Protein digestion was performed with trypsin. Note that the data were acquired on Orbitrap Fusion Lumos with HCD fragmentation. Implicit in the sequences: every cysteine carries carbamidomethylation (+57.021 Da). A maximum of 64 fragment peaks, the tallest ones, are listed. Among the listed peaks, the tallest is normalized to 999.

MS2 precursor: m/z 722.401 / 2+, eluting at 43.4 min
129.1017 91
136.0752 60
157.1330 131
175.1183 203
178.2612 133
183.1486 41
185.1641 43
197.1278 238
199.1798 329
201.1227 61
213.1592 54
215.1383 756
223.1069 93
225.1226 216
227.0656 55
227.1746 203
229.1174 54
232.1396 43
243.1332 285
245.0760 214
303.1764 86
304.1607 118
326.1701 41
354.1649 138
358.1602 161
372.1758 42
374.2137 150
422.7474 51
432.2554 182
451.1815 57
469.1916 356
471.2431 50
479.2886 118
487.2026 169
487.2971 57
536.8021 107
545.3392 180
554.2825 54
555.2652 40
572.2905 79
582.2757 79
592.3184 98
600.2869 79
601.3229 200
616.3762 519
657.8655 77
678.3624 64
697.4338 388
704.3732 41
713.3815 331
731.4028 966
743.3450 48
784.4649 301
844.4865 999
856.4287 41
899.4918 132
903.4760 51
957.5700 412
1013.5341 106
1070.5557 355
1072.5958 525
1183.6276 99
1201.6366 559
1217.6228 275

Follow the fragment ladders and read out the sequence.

Converting the precursor at m/z 722.401 (2+) to neutral mass gives 1442.787 Da.

Here is the y series, read from the C-terminus and starting from water plus a proton (19.018):
y1 175.1183: +156.1005 = R
y2 232.1396: +57.0213 = G
y3 303.1764: +71.0368 = A
y4 374.2137: +71.0373 = A
y5 487.2971: +113.0834 = L/I
y7 697.4338: +210.1367 = maybe L/I + P; order not shown
y8 784.4649: +87.0311 = S
y9 899.4918: +115.0269 = D
y10 1013.5341: +114.0423 = N
y11 1070.5557: +57.0216 = G
y12 1217.6228: +147.0671 = F
From the last y ion to the whole peptide (MH+): 226.17 = a gap consistent with L/I + L/I

What the steps support is (226.17 Da)FGNDS(210.1367 Da)LAAGR; they leave the rest open. Read L as L or I.

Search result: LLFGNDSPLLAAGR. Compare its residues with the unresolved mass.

- LL: calculated 226.168, observed 226.17
- PL: calculated 210.137, observed 210.1367
Calculated mass 1442.788 Da; observed 1442.787 Da.

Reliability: 99%
Matched peaks:
  175.1183 y(1)
  199.1798 a(2)
  227.1746 b(2)
  232.1396 y(2)
  303.1764 y(3)
  374.2137 y(4)
  487.2971 y(5)
  697.4338 y(7)
  784.4649 y(8)
  899.4918 y(9)
  1013.5341 y(10)
  1070.5557 y(11)
  1217.6228 y(12)
Likely also present: ELEDLLDALKER (2+), giving b(2) 243.1332, y(2) 304.1607, b(3) 372.1758, y(3) 432.2554, b(4) 487.2026, y(4) 545.3392, b(5) 600.2869, y(5) 616.3762, y(6) 731.4028, y(7) 844.4865, y(8) 957.5700, y(9) 1072.5958, y(10) 1201.6366